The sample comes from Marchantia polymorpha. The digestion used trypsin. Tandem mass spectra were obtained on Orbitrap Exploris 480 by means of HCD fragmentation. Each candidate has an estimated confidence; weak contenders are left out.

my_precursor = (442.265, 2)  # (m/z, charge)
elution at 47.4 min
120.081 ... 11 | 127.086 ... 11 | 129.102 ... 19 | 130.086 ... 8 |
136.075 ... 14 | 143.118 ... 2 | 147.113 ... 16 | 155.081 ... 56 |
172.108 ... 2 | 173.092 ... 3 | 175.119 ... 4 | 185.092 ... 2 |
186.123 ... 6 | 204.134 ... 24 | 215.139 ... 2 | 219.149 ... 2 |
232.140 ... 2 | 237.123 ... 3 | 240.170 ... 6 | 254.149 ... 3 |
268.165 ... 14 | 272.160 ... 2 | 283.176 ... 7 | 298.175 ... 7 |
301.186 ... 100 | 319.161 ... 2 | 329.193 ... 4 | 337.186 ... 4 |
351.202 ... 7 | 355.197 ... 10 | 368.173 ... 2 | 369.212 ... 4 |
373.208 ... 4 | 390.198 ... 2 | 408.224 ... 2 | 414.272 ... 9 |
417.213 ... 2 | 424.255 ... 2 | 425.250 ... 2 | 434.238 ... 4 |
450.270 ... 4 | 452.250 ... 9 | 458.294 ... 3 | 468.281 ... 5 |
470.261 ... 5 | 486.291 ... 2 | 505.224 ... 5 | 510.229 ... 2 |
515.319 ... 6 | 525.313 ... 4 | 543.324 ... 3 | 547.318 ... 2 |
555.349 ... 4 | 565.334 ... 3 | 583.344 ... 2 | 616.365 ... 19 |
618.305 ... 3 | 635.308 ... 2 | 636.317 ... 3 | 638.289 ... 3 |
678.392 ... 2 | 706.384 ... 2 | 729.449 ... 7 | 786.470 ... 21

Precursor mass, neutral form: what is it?
First m/z − 1.00728, then × 2: 882.515 Da.

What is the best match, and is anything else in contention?
PGITTLPGK [99%]

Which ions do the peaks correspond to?
mz,ion
127.086,a2
129.102,y1-H2O
130.086,y1-NH3
147.113,y1
155.081,b2
186.123,y2-H2O
204.134,y2
215.139,internal IT
240.170,a3
254.149,internal GIT-H2O
268.165,b3
272.160,internal GIT
283.176,y3-H2O
301.186,y3
351.202,b4-H2O
369.212,b4
373.208,internal GITT
414.272,y4
452.250,b5-H2O
470.261,b5
515.319,y5
555.349,a6
565.334,b6-H2O
583.344,b6
616.365,y6
729.449,y7
786.470,y8

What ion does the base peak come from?
The identity of the m/z 301.186 peak is y3: the last 3 residues (PGK), charge 1+.